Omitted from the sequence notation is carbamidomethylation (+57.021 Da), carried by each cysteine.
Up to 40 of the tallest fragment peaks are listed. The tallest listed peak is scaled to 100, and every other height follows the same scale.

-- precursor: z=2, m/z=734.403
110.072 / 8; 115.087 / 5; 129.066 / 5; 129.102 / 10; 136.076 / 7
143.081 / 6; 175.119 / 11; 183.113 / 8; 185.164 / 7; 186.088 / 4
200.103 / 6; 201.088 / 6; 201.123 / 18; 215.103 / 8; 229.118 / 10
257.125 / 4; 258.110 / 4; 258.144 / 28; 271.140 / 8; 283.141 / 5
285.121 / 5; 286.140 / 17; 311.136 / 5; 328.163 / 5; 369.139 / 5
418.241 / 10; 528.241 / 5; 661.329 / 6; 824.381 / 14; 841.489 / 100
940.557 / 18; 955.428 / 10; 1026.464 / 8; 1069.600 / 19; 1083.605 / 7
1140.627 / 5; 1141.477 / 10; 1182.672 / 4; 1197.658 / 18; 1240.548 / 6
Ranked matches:
#1 AAQGAEVPASALVQR [very high]
Chemical formula: C62H106N20O21; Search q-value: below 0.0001
Marked peaks:
110.072 / 8 [unknown]; 115.087 / 5 [a2]; 129.066 / 5 [int GA]; 129.102 / 10 [unknown]; 136.076 / 7 [unknown]
143.081 / 6 [b2]; 175.119 / 11 [y1]; 183.113 / 8 [unknown]; 185.164 / 7 [unknown]; 186.088 / 4 [int QG]
200.103 / 6 [int AQ]; 201.088 / 6 [int AE]; 201.123 / 18 [int EV-CO]; 215.103 / 8 [unknown]; 229.118 / 10 [int EV]
257.125 / 4 [int AQG]; 258.110 / 4 [int GAE]; 258.144 / 28 [unknown]; 271.140 / 8 [b3]; 283.141 / 5 [unknown]
285.121 / 5 [unknown]; 286.140 / 17 [unknown]; 311.136 / 5 [b4-NH3]; 328.163 / 5 [b4]; 369.139 / 5 [unknown]
418.241 / 10 [unknown]; 528.241 / 5 [b6]; 661.329 / 6 [unknown]; 824.381 / 14 [unknown]; 841.489 / 100 [y8]
940.557 / 18 [y9]; 955.428 / 10 [unknown]; 1026.464 / 8 [unknown]; 1069.600 / 19 [y10]; 1083.605 / 7 [unknown]
1140.627 / 5 [y11]; 1141.477 / 10 [unknown]; 1182.672 / 4 [unknown]; 1197.658 / 18 [y12]; 1240.548 / 6 [unknown]

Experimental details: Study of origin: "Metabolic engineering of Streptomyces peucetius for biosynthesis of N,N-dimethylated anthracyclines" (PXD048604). The sample was sourced from Streptomyces peucetius subsp. caesius. Proteolysis was carried out with trypsin. Peptides were fragmented with HCD and the spectra were recorded on Q Exactive HF.